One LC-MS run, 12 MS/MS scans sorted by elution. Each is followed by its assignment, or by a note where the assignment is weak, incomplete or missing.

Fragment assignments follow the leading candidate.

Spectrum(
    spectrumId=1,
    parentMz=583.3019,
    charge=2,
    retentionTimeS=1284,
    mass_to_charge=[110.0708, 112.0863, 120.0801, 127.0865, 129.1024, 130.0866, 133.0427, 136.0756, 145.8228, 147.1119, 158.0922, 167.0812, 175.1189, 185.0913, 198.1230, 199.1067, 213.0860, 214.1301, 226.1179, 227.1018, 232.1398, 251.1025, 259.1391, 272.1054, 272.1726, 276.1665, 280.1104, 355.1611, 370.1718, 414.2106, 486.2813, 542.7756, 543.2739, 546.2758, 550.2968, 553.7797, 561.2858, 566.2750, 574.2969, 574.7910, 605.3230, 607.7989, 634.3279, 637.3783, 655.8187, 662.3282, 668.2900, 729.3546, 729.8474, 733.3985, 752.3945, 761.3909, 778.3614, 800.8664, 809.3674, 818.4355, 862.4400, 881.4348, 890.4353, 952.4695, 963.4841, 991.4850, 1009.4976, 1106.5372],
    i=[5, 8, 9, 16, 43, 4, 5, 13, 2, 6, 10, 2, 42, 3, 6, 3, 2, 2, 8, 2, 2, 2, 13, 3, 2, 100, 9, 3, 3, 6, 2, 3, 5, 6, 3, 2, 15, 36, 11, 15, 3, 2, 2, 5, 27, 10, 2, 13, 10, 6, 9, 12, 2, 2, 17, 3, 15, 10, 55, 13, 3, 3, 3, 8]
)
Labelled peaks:
175.1189 y1
276.1665 y2
605.3230 y5
752.3945 y6
881.4348 y7
952.4695 y8
214.1301 b1
414.2106 b3
662.3282 b5
761.3909 b6
890.4353 b7
991.4850 b8
158.0922 y1-17
259.1391 y2-17
543.2739 b4-18
634.3279 a5
733.3985 a6
862.4400 a7
963.4841 a8
574.2969 prec-18^2
574.7910 prec-17^2
112.0863 R-17 immonium
120.0801 F immonium
Rank 1: [Carbamidomethyl]-RAEFTVETR
Match confidence: fairly high
Bonds covered: 8 of 8 | Source protein: Filamin-A (FLNA, P21333) | Organism: Homo sapiens

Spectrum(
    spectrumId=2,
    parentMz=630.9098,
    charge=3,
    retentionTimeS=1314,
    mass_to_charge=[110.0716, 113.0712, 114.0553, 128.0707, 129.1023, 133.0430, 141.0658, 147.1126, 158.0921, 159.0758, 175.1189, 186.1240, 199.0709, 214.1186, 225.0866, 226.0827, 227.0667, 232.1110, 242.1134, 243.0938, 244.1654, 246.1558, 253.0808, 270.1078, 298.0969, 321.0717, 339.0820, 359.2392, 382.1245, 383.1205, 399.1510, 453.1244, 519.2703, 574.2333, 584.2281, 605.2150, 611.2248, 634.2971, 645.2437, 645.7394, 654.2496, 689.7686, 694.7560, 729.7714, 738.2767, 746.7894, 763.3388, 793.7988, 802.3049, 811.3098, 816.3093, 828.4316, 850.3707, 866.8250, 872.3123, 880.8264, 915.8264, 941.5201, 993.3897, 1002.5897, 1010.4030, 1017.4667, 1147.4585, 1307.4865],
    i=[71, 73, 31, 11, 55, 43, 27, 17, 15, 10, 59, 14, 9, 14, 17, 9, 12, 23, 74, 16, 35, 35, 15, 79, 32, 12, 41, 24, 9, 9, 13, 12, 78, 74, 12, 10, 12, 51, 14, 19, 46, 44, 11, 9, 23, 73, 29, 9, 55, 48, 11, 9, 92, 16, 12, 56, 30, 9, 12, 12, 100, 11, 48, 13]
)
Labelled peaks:
175.1189 y1
246.1558 y2
359.2392 y3
519.2703 y4
634.2971 y5
763.3388 y6
850.3707 y7
1010.4030 y8
1147.4585 y9
574.2333 y9^2
1307.4865 y10
654.2496 y10^2
689.7686 y11^2
746.7894 y12^2
811.3098 y13^2
141.0658 b1
270.1078 b2
399.1510 b3
584.2281 b5
158.0921 y1-17
645.2437 y10-18^2
645.7394 y10-17^2
738.2767 y12-17^2
802.3049 y13-18^2
866.8250 y14-18^2
253.0808 b2-17
382.1245 b3-17
113.0712 a1
242.1134 a2
298.0969 C[Carbamidomethyl]H internal
110.0716 H immonium
133.0430 C(cam) immonium
Rank 1: [Delta:H(2)C(2)]-NEENAC[Carbamidomethyl]HC[Carbamidomethyl]SEDC[Carbamidomethyl]LAR
Match confidence: medium

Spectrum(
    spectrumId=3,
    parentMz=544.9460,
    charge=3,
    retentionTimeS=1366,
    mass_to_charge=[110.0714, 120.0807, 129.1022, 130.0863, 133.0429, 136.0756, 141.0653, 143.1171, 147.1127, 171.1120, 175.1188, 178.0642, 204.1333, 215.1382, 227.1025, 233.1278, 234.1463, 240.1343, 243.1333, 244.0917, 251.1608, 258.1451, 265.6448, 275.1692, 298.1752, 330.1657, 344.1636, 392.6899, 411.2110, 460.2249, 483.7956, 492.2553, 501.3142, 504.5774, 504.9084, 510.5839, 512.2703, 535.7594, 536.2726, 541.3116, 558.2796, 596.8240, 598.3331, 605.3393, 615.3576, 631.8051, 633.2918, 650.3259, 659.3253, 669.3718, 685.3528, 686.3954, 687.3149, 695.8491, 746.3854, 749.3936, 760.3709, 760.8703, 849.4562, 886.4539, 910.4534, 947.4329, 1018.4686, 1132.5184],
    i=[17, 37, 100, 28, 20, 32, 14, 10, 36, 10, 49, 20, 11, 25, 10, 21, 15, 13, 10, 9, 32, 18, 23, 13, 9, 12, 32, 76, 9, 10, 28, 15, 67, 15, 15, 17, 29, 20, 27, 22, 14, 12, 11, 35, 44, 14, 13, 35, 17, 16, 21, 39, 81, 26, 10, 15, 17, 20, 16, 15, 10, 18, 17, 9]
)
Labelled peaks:
175.1188 y1
501.3142 y4
251.1608 y4^2
615.3576 y5
686.3954 y6
849.4562 y7
141.0653 b2
411.2110 b4
558.2796 b5
687.3149 b6
344.1636 b6^2
392.6899 b7^2
947.4329 b8
1018.4686 b9
1132.5184 b10
598.3331 y5-17
669.3718 y6-17
659.3253 a6
227.1025 EP internal
120.0807 F immonium
136.0756 Y immonium
Rank 1: [Delta:H(2)C(2)]-GGNRFEPYANPTKR
Match confidence: medium

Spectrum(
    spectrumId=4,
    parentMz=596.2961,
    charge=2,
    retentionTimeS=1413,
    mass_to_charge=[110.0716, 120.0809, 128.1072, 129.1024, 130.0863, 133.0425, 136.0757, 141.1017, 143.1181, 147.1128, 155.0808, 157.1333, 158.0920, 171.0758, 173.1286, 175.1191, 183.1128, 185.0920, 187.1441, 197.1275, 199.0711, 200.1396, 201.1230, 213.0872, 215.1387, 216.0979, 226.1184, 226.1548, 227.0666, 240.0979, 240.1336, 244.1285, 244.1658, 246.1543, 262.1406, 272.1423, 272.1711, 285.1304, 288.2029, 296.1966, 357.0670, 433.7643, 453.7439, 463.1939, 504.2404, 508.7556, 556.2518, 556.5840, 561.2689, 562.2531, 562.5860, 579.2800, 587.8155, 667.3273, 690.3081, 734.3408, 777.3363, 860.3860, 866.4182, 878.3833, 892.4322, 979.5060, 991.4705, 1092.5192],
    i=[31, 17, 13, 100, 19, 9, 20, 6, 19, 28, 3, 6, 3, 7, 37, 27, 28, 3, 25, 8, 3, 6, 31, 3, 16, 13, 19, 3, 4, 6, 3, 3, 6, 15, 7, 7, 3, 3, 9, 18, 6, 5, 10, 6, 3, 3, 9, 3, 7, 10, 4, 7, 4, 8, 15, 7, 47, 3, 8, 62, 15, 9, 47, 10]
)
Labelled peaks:
175.1191 y1
246.1543 y2
561.2689 y4
690.3081 y5
777.3363 y6
878.3833 y7
991.4705 y8
1092.5192 y9
201.1230 b2
158.0920 y1-17
860.3860 y7-18
183.1128 b2-18
296.1966 b3-18
173.1286 a2
Rank 1: VTLTSEE[Carbamidomethyl]EAR
Match confidence: very low
Not ruled out: VTLTSEEE[Carbamidomethyl]AR - very low; VTLTSE[Carbamidomethyl]EEAR - very low

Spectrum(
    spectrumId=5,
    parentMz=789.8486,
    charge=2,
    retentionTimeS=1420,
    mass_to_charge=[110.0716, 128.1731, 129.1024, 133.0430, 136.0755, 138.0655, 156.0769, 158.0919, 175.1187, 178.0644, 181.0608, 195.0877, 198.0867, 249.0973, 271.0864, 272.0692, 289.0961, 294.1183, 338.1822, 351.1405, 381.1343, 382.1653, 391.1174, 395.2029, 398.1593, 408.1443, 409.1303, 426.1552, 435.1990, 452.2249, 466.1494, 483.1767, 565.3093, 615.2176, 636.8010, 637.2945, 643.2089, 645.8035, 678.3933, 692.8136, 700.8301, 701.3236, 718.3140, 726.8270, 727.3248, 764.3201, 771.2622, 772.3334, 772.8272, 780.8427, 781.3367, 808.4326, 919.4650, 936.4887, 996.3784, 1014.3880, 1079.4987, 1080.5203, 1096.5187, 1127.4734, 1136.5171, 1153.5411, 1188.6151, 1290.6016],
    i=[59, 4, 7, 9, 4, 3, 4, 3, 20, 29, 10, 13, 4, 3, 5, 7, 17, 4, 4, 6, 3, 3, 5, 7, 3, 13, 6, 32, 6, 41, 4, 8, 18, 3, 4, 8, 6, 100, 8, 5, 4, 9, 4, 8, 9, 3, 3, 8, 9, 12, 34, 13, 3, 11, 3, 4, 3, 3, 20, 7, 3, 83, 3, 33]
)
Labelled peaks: no ion series assigned
Rank 1: unknown

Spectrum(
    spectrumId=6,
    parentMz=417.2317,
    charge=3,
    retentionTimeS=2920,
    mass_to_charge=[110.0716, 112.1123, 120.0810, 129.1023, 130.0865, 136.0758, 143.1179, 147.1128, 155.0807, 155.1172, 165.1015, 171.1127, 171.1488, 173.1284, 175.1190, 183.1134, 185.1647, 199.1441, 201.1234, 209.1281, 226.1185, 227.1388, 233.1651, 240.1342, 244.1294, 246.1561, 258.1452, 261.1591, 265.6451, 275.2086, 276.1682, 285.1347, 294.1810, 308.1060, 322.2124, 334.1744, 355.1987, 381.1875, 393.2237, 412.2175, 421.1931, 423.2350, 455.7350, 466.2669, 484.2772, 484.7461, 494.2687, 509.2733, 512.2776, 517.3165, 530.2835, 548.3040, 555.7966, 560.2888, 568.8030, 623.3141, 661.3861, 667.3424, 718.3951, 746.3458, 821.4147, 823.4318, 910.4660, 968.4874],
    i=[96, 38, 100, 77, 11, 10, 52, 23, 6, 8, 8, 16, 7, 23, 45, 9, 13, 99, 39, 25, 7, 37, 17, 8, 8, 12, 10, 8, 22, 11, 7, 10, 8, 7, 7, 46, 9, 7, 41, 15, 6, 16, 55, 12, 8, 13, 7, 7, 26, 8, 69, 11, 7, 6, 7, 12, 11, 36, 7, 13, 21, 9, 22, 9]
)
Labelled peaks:
175.1190 y1
246.1561 y2
393.2237 y3
530.2835 y4
265.6451 y4^2
667.3424 y5
334.1744 y5^2
823.4318 y7
412.2175 y7^2
910.4660 y8
455.7350 y8^2
512.2776 y9^2
555.7966 y10^2
227.1388 b2
484.2772 b5
209.1281 b2-18
322.2124 b3-18
466.2669 b5-18
112.1123 a1
199.1441 a2
173.1284 SL-28 internal
183.1134 SL-18 internal
201.1234 SL internal
226.1185 SGV-18 internal
240.1342 LSG-18 internal
244.1294 SGV internal
258.1452 LSG internal
285.1347 HF internal
381.1875 SGVH internal
110.0716 H immonium
120.0810 F immonium
Rank 1: [Delta:H(2)C(2)]-ISLSGVHHFAR
Match confidence: fairly high
Bonds covered: 10 of 10 | Source protein: Calsyntenin-1 (CLSTN1, O94985) | Organism: Homo sapiens

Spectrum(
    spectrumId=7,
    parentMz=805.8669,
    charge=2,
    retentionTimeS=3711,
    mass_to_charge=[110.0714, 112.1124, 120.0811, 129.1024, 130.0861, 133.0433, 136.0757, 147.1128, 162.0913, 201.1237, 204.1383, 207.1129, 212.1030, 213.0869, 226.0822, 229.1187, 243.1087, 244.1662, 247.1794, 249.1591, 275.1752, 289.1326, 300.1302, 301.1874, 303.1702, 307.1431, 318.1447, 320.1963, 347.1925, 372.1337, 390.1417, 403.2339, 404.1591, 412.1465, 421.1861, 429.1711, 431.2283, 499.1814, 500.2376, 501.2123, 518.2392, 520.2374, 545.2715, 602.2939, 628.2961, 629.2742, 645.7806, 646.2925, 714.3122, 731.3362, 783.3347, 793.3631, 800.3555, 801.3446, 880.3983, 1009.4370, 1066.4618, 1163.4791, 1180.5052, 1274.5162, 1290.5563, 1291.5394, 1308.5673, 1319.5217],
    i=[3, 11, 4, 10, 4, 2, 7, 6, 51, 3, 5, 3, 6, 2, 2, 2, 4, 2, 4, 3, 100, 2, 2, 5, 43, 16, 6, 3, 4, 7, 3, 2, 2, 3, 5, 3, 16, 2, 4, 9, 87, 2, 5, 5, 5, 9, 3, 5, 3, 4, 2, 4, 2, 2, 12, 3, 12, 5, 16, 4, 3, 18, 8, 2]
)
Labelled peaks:
147.1128 y1
307.1431 y2
421.1861 y3
518.2392 y4
646.2925 y5
793.3631 y6
880.3983 y7
1009.4370 y8
1066.4618 y9
1180.5052 y10
1308.5673 y11
303.1702 b2
431.2283 b3
545.2715 b4
602.2939 b5
731.3362 b6
129.1024 y1-18
130.0861 y1-17
289.1326 y2-18
404.1591 y3-17
501.2123 y4-17
629.2742 y5-17
1163.4791 y10-17
1290.5563 y11-18
1291.5394 y11-17
645.7806 y11-18^2
714.3122 b6-17
800.3555 b7-18
801.3446 b7-17
112.1124 a1
275.1752 a2
403.2339 a3
212.1030 PN internal
243.1087 QN internal
300.1302 QNG internal
372.1337 PNC[Carbamidomethyl] internal
429.1711 QNGE internal
120.0811 F immonium
133.0433 C(cam) immonium
136.0757 Y immonium
Rank 1: [Delta:H(2)C(2)]-IYQNGESFQPNC[Carbamidomethyl]K
Match confidence: fairly high
Bonds covered: 11 of 12 | Source protein: CCN family member 1 (CCN1, O00622) | Organism: Homo sapiens

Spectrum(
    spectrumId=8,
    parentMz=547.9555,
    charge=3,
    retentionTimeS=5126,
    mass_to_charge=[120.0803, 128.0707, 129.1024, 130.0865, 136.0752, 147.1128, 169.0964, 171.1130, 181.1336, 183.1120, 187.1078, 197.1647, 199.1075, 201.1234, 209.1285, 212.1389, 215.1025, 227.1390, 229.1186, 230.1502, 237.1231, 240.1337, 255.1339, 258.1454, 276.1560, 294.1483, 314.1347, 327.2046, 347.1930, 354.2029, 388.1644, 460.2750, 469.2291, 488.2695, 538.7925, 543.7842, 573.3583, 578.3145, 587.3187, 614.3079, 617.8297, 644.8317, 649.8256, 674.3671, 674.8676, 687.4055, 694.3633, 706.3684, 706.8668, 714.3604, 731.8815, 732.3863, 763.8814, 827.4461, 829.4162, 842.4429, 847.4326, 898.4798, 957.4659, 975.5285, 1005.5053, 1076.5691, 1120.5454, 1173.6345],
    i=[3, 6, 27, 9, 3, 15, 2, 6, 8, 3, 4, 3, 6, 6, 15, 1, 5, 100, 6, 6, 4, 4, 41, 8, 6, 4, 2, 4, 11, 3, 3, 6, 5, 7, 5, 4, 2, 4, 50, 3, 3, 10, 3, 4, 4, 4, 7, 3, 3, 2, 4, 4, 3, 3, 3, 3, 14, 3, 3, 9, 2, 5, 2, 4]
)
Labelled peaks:
147.1128 y1
276.1560 y2
347.1930 y3
460.2750 y4
573.3583 y5
687.4055 y6
847.4326 y7
975.5285 y8
488.2695 y8^2
1076.5691 y9
538.7925 y9^2
1173.6345 y10
587.3187 y10^2
644.8317 y11^2
694.3633 y12^2
255.1339 b2
354.2029 b3
469.2291 b4
129.1024 y1-18
130.0865 y1-17
258.1454 y2-18
829.4162 y7-18
578.3145 y10-18^2
237.1231 b2-18
128.0707 a1
227.1390 a2
171.1130 PT-28 internal
187.1078 VD-28 internal
199.1075 PT internal
212.1389 TK-18 internal
215.1025 VD internal
230.1502 TK internal
314.1347 DPT internal
327.2046 PTK internal
388.1644 C[Carbamidomethyl]NL internal
714.3604 PTKC[Carbamidomethyl]NL internal
Rank 1: [Delta:H(2)C(2)]-EVVDPTKC[Carbamidomethyl]NLLAEK
Match confidence: fairly high
Bonds covered: 12 of 13 | Source protein: Alpha-2-HS-glycoprotein (AHSG, P12763) | Organism: Bos taurus

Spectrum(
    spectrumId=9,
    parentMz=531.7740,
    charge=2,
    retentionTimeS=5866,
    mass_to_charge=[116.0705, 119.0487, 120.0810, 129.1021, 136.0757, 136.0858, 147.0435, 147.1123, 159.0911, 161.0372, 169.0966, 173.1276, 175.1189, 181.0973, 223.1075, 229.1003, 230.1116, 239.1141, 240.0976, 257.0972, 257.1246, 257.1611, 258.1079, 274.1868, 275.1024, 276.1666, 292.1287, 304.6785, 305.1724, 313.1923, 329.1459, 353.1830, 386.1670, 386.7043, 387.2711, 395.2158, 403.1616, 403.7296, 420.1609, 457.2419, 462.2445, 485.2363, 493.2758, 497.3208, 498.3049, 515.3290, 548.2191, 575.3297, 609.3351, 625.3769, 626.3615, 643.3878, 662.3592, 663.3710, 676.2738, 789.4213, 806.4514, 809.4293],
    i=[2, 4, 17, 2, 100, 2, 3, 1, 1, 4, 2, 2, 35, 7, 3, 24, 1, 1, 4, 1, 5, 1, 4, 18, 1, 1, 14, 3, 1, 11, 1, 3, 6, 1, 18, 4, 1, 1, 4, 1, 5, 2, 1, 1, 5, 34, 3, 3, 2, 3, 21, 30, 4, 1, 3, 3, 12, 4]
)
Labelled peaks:
175.1189 y1
274.1868 y2
387.2711 y3
515.3290 y4
643.3878 y5
806.4514 y6
403.7296 y6^2
257.0972 b2
420.1609 b3
548.2191 b4
676.2738 b5
257.1611 y2-17
497.3208 y4-18
498.3049 y4-17
626.3615 y5-17
789.4213 y6-17
395.2158 y6-17^2
229.1003 a2
257.1246 QQ internal
292.1287 YQ internal
136.0757 Y immonium
Rank 1: C[Pyro-carbamidomethyl]IYQQLVR
Match confidence: medium

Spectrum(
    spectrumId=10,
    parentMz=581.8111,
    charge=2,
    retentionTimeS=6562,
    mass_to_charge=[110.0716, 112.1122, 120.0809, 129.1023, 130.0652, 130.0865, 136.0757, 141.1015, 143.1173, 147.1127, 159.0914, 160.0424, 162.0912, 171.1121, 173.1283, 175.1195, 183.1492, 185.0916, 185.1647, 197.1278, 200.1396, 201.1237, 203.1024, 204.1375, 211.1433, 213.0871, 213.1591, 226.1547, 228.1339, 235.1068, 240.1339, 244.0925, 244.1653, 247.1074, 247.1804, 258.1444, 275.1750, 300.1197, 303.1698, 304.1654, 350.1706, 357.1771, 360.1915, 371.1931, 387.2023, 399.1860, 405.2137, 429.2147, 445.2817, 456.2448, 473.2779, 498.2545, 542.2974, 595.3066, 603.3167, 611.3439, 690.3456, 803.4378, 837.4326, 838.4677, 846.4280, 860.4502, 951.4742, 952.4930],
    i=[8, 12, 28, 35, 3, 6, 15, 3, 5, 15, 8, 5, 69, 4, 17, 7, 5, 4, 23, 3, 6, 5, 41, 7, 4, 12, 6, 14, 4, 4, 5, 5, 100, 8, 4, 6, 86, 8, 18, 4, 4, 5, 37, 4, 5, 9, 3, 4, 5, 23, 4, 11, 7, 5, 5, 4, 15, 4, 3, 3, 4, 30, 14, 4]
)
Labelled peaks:
147.1127 y1
244.1653 y2
456.2448 y4
603.3167 y5
690.3456 y6
860.4502 y8
303.1698 b2
360.1915 b3
473.2779 b4
129.1023 y1-18
130.0865 y1-17
226.1547 y2-18
542.2974 b5-18
112.1122 a1
275.1750 a2
445.2817 a4
143.1173 GI-28 internal
171.1121 GI internal
173.1283 IS-28 internal
185.0916 PD-28 internal
201.1237 IS internal
213.0871 PD internal
235.1068 SF internal
240.1339 GIS-18 internal
258.1444 GIS internal
405.2137 GISF internal
120.0809 F immonium
136.0757 Y immonium
Rank 1: [Delta:H(2)C(2)]-IYGISFPDPK
Match confidence: fairly high
Bonds covered: 7 of 9 | Source protein: Threonine--tRNA ligase 1, cytoplasmic (TARS1, P26639) | Organism: Homo sapiens

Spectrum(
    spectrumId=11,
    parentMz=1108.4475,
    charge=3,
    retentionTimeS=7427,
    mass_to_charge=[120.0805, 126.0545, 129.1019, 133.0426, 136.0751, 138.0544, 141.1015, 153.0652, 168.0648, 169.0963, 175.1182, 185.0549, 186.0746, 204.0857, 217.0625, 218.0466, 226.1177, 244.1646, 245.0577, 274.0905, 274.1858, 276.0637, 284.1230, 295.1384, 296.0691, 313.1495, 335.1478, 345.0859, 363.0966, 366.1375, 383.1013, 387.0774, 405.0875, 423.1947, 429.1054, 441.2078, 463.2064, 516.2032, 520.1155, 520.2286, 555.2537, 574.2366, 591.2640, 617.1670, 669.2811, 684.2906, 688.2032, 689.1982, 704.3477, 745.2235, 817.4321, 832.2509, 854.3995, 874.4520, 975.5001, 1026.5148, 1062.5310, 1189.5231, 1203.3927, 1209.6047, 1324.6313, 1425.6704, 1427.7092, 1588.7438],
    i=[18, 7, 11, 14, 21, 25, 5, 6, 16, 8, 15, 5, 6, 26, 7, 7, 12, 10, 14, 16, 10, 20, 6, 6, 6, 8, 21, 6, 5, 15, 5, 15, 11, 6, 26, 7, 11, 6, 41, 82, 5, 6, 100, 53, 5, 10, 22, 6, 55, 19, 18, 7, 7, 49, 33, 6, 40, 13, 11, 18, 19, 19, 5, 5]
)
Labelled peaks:
175.1182 y1
335.1478 y2
463.2064 y3
520.2286 y4
591.2640 y5
704.3477 y6
817.4321 y7
874.4520 y8
975.5001 y9
1062.5310 y10
1209.6047 y11
1324.6313 y12
1425.6704 y13
1588.7438 y14
245.0577 b2
405.0875 b3
520.1155 b4
617.1670 b5
688.2032 b6
745.2235 b7
832.2509 b8
1203.3927 b11
574.2366 y5-17
387.0774 b3-18
217.0625 a2
141.1015 PA-28 internal
169.0963 PA internal
226.1177 PAG internal
276.0637 C[Carbamidomethyl]D internal
284.1230 DPA internal
313.1495 PAGS internal
345.0859 C[Carbamidomethyl]DS-18 internal
363.0966 C[Carbamidomethyl]DS internal
441.2078 PAGSQ internal
555.2537 PAGSQN internal
120.0805 F immonium
133.0426 C(cam) immonium
136.0751 Y immonium
Rank 1: C[Pyro-carbamidomethyl]TC[Carbamidomethyl]DPAGSQNEGIC[Carbamidomethyl]DSYTDFSTGLIAGQC[Carbamidomethyl]R
Match confidence: medium

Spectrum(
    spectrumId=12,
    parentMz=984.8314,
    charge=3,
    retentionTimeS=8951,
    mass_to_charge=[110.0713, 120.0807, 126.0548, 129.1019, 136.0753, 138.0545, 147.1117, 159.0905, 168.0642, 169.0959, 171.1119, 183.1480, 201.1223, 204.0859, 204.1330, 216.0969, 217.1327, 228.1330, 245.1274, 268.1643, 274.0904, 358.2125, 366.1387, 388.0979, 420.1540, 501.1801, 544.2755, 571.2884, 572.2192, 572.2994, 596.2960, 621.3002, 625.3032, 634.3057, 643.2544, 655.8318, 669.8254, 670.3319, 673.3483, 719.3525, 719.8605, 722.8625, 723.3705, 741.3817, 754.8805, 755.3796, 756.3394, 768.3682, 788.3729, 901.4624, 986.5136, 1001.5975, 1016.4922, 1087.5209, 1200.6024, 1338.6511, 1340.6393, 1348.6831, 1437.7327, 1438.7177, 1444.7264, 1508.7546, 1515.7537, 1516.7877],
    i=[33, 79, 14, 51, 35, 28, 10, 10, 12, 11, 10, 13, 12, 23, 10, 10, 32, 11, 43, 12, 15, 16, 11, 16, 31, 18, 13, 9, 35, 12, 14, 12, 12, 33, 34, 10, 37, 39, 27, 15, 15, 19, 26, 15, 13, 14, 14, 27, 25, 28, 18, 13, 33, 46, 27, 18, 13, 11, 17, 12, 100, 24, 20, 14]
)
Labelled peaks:
147.1117 y1
204.1330 y2
572.2994 y6
673.3483 y7
788.3729 y8
901.4624 y9
1016.4922 y10
1087.5209 y11
544.2755 y11^2
1200.6024 y12
1444.7264 y14
722.8625 y14^2
1515.7537 y15
621.3002 b6
768.3682 b7
634.3057 b12^2
1338.6511 b13
669.8254 b13^2
1437.7327 b14
719.3525 b14^2
1508.7546 b15
754.8805 b15^2
129.1019 y1-18
625.3032 b12-18^2
169.0959 AP internal
171.1119 GL internal
217.1327 FP-28 internal
228.1330 GAV internal
245.1274 FP internal
268.1643 PGL internal
358.2125 LFP internal
571.2884 PPTFGA internal
110.0713 H immonium
120.0807 F immonium
670.3319 b13^2 iso1
719.8605 b14^2 iso1
723.3705 y14^2 iso1
755.3796 b15^2 iso1
Rank 1: ESHPGLFPPTFGAVAPFLADLDTTD[Dehydrated]GLGK
Match confidence: medium
Not ruled out: ESHPGLFPPTFGAVAPFLADLDTT[Dehydrated]DGLGK - very low
Source protein: Nidogen-1 (NID1, P14543) | Organism: Homo sapiens

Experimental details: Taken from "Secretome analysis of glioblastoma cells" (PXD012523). Sampled organism(s): Homo sapiens. Conditions of this sample: strain: LN308 glioblastoma cell line; material: conditioned medium (secretome); medium: serum-free DMEM; extract: ethanol-precipitated proteins, tryptic digest. Peptides were generated by digestion with trypsin. For these measurements the instrument was Q Exactive and fragmentation was done by HCD.